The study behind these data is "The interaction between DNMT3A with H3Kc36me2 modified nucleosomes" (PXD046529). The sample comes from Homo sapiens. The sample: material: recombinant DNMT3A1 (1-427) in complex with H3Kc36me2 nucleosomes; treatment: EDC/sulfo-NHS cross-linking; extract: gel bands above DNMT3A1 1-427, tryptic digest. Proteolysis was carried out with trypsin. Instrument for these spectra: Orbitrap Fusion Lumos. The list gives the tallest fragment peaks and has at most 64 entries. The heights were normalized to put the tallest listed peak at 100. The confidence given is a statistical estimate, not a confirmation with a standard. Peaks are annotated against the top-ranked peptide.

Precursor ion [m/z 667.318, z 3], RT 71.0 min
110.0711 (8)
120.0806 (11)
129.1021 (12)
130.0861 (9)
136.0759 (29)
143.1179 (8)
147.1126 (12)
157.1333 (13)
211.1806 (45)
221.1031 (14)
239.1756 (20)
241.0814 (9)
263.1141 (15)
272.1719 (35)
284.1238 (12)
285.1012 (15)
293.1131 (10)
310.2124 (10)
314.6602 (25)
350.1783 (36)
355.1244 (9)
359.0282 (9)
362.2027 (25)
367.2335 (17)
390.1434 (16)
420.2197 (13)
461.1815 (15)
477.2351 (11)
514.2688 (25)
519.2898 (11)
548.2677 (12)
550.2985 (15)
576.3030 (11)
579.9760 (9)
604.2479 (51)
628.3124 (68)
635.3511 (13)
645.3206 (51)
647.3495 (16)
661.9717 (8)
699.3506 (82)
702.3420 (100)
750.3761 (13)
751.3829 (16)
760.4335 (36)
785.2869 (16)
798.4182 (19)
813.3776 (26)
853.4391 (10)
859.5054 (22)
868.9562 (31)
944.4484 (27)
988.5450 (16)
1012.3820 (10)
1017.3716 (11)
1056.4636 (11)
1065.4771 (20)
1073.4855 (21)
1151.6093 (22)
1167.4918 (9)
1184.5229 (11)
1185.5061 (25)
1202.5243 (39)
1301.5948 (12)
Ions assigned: y1 +K at 147.1126; y3 +SQ at 362.2027; y5 +GE at 548.2677; y6 +P at 645.3206; y7 +G at 702.3420; y9 +NQ at 944.4484; y10 +E at 1073.4855; y11 +E at 1202.5243; y12 +V at 1301.5948; b2 +[+26.0157]-VI at 239.1756; b3 +A at 310.2124; b4 +G at 367.2335; b5 +M[+15.9949] at 514.2688; b6 +N at 628.3124; b7 +A at 699.3506; b8 +V at 798.4182; y1-H2O at 129.1021; y1-NH3 at 130.0861; y8-NH3 at 813.3776; y10-NH3 at 1056.4636; y11-H2O at 1184.5229; y11-NH3 at 1185.5061; b7-CH4SO at 635.3511; a2 at 211.1806; int PGE at 284.1238; int AGM[+15.9949]N at 390.1434
Top candidate: [+26.0157]-VIAGM[+15.9949]NAVEENQGPGESQK
How sure: fairly confident
Modified residues: an acetaldehyde adduct on the N-terminus and oxidation on M5; Calculated mass: 1998.9317 Da; Intensity explained: 53%; Cleavages seen: 14 of 18; Precursor neutral mass: 1998.932 Da; Order not shown by the fragments: V1-I2, N11-Q12, G15-E16, S17-Q18